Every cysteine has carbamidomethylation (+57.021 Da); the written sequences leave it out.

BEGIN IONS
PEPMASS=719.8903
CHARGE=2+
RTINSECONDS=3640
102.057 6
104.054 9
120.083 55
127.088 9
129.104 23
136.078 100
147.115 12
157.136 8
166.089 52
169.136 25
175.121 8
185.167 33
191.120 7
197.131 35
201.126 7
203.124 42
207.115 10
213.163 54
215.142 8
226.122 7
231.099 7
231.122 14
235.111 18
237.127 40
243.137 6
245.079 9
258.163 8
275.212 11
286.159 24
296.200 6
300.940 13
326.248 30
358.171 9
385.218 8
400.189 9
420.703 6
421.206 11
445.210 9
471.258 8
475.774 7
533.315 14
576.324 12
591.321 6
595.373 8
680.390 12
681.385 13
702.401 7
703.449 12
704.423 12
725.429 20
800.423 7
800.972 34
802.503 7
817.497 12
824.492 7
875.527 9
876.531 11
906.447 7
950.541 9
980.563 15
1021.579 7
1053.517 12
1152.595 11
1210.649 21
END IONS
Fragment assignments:
* 166.089 = y1 +F
* 237.127 = y2 +A
* 400.189 = y3 +Y
* 213.163 = b2 +VI
* 326.248 = b3 +L
* 725.429 = b8
* 824.492 = b9 +V
* 950.541 = b11-H2O
* 1021.579 = b12-H2O
* 185.167 = a2
* 120.083 = imm F
* 136.078 = imm Y
Peptide: VILVGDGAVGSAYAF
Certainty: 0.99
Mods: none; Formula: C67H103N15O20; Monoisotopic mass: 1437.7504 Da; Mass error: +10.9 ppm; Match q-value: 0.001; Protein: L-lactate dehydrogenase (ldh, A0A2X0QQL6); Protein positions: 11-25; Species: Brochothrix thermosphacta; Observed mass: 1437.766 Da; Specificity: one end was not made by the enzyme; Residues the ladder does not order: V1-I2, V4-A8, G10-A12

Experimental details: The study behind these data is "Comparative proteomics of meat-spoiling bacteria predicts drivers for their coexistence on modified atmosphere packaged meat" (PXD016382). Recorded for this sample: material: bacterial cells; medium: meat simulation medium; time: exponential growth phase. The protease used was trypsin. Spectra were recorded on Q Exactive HF-X using HCD fragmentation.